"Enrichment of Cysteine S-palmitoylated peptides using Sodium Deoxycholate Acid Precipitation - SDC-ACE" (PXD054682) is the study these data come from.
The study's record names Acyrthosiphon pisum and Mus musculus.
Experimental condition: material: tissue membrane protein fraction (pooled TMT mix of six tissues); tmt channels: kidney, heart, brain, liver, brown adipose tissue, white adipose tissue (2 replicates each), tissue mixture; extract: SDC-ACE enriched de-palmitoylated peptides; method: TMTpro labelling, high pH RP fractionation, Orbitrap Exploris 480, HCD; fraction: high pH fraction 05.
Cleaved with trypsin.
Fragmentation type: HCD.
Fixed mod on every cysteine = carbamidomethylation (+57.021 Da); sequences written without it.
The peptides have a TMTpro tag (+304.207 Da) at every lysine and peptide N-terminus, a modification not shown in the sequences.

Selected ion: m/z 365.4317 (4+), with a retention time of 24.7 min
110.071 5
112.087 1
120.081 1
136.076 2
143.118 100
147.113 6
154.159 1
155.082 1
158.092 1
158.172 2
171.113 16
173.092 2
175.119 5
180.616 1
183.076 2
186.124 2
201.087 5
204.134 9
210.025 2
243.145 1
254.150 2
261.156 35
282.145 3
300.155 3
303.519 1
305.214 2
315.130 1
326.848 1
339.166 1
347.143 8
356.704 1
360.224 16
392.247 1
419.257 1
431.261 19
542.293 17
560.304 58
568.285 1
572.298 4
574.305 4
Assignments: 175.12 -> y1 +R, 572.30 -> y4 +YPH, 419.26 -> b1 +N, 158.09 -> y1-NH3, 110.07 -> immonium H, 112.09 -> immonium R-NH3, 136.08 -> immonium Y, 305.21 -> cleaved tag
First choice: NESHDYPHR, probability 90%
Modifications: only the fixed ones
Molecular formula: C56[13C]7H92N18[15N]2O20
Monoisotopic mass: 1457.6972 Da
Precursor mass error: +0.3 ppm
Explained intensity: 6%
Bond coverage: 3 of 8
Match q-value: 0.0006
Protein match: Tyrosine-protein phosphatase non-receptor type 2 (Ptpn2, Q06180)
Species: Mus musculus
Measured neutral mass: 1457.698 Da
Order not shown by the fragments: E2-D5, Y6-H8